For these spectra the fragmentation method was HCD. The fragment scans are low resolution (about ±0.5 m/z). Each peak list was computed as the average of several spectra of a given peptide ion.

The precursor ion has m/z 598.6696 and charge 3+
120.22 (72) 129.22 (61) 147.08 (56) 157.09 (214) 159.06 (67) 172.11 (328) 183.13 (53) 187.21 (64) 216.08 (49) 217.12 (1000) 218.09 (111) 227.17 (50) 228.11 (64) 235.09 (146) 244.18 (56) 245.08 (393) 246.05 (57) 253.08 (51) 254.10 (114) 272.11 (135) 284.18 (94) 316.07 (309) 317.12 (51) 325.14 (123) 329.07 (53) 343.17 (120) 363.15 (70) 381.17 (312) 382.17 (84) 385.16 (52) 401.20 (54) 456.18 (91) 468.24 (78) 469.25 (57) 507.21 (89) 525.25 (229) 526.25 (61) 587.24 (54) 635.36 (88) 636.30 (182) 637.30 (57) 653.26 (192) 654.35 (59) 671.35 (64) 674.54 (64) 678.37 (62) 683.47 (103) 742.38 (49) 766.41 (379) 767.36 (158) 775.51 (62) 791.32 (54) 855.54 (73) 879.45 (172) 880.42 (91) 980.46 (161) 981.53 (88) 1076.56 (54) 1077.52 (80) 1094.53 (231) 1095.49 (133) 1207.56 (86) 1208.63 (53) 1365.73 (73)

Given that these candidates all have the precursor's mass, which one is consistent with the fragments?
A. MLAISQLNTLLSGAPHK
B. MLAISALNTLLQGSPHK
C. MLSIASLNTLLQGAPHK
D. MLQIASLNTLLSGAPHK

B (MLAISALNTLLQGSPHK).

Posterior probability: 0.99
Peak annotations:
y1: 147.08
a2: 217.12
y4(2+): 235.09
b2: 245.08
y2: 284.18
b3: 316.07
y3-H2O: 363.15
y3: 381.17
y3 M+1: 382.17
a4: 401.20
y13(3+): 456.18
y4: 468.24
y5-H2O: 507.21
y5: 525.25
y5 M+1: 526.25
b6: 587.24
b12(2+) or y6-H2O: 635.36
y6-NH3: 636.30
y6-NH3 M+1: 637.30
y6: 653.26
y6 M+1: 654.35
y13(2+): 683.47
y7: 766.41
y7 M+1: 767.36
y15(2+): 775.51
y8: 879.45
y8 M+1: 880.42
y9: 980.46
y9 M+1: 981.53
y10-H2O: 1076.56
y10-NH3: 1077.52
y10: 1094.53
y10 M+1: 1095.49
y11: 1207.56
y11 M+1: 1208.63
y13: 1365.73